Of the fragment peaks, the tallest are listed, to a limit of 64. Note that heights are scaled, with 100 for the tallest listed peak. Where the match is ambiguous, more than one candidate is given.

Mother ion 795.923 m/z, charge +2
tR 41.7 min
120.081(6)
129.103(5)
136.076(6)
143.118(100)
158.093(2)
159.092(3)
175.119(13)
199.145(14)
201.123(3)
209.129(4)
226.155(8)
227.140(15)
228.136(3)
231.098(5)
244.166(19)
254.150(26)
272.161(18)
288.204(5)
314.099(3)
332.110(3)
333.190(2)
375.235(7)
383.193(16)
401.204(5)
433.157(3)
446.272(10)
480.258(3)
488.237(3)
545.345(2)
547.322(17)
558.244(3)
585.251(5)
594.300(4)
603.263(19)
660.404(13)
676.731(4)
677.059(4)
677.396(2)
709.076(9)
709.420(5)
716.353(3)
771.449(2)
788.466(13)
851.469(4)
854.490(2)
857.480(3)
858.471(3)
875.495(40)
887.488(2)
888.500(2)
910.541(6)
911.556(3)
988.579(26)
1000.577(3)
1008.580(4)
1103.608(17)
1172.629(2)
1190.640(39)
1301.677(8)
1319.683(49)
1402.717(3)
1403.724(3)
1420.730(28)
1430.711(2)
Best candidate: [Carbamidomethyl]-ITESDLSQLTASIR (leaning)
What each peak is:
mz,ion
143.118,a1
158.093,y1-NH3
175.119,y1
201.123,LS internal
231.098,TE internal
244.166,a2
254.150,b2-H2O
272.161,b2
288.204,y2
314.099,ESD-H2O internal
332.110,ESD internal
375.235,y3
383.193,b3-H2O
401.204,b3
433.157,TESD internal
446.272,y4
488.237,b4
547.322,y5
585.251,b5-H2O
603.263,b5
660.404,y6
716.353,b6
788.466,y7
857.480,y8-H2O
858.471,y8-NH3
875.495,y8
988.579,y9
1103.608,y10
1172.629,y11-H2O
1190.640,y11
1301.677,y12-H2O
1319.683,y12
1402.717,y13-H2O
1403.724,y13-H2O isotope
1420.730,y13

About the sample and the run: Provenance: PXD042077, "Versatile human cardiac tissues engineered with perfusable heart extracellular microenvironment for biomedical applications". Sample origin: Sus scrofa domesticus. Experimental condition: material: decellularized heart extracellular matrix hydrogel. Enzyme: trypsin. Instrument and fragmentation method: Q Exactive HF, HCD.